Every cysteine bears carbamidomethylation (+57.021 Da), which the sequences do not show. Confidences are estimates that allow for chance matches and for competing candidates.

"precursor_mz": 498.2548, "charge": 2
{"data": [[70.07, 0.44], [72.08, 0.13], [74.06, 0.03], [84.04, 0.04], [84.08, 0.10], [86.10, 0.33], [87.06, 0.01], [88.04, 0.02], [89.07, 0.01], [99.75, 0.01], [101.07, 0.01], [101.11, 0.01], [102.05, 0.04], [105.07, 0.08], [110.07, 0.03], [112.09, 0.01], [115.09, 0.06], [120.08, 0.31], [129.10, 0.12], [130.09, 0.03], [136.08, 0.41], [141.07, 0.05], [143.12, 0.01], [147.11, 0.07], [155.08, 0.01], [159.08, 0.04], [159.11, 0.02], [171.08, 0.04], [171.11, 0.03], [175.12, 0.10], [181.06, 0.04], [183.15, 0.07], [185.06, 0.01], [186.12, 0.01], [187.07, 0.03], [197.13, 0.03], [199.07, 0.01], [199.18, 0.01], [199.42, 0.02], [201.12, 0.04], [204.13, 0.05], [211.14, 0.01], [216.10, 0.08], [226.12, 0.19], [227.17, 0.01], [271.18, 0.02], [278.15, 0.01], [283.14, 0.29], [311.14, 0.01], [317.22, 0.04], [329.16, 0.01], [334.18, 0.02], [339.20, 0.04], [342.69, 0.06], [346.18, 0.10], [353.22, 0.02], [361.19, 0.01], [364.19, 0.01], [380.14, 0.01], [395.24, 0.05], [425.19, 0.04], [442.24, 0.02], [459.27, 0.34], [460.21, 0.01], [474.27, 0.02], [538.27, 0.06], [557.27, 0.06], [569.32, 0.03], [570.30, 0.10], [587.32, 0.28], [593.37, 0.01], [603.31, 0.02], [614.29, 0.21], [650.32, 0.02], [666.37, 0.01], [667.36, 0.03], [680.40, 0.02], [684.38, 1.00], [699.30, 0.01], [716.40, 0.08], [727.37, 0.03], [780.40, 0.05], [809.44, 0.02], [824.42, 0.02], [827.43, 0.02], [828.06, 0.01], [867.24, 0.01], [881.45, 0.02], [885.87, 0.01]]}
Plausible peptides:
1. ADESYLIGK - 90%
Monoisotopic mass: 994.4971 Da
Explained intensity: 22%
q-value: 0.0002
Measured neutral mass: 994.495 Da
Order not shown by the fragments: A1-D2, Y5-L6
Assigned peaks:
mz,ion
147.11,y1 +K
204.13,y2 +G
317.22,y3 +I
593.37,y5 +YL
680.40,y6 +S
809.44,y7 +E
187.07,b2 +AD
129.10,y1-H2O
130.09,y1-NH3
186.12,y2-H2O
159.08,a2
84.04,E-H2O immonium
84.08,K-NH3 immonium
86.10,L/I immonium
88.04,D immonium
101.11,K immonium
102.05,E immonium
136.08,Y immonium
Probable co-eluting peptide: FYPQIGNR (2+, m/z 497.76): y1 175.12, b2 311.14, y3 346.18, y4 459.27, y5 587.32, y6 684.38

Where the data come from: Organism(s): Schistosoma mansoni. The sample: material: esophageal fragment of adult worm; time: adult, 45 days after mouse infection. Cleavage enzyme: trypsin. Acquisition instrument: Q Exactive HF.